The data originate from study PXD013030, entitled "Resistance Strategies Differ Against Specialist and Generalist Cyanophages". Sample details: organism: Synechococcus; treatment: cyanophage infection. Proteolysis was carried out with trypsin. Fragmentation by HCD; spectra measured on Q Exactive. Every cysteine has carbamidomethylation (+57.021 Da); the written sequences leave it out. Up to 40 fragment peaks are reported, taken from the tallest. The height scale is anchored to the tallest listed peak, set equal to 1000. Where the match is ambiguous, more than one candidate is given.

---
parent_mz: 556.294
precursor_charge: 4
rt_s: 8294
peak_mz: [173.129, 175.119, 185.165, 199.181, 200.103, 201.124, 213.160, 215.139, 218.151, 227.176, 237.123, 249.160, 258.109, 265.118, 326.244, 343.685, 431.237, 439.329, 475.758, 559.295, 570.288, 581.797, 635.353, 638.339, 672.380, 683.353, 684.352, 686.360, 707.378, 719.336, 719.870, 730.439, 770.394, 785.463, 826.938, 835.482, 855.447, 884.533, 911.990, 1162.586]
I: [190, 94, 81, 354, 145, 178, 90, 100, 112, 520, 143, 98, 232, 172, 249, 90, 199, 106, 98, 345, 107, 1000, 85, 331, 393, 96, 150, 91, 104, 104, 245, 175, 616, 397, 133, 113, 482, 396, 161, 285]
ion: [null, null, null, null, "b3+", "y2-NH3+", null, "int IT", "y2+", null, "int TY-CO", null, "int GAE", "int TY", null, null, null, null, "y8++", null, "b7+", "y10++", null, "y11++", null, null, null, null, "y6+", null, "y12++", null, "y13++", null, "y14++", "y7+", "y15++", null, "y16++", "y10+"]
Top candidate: AAGAELGITYLPDDKGRFEAK
P(correct): 99%
PTMs: none
Formula: C99H156N26O32
Calculated mass: 2221.1379 Da
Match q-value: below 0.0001
Measured neutral mass: 2221.147 Da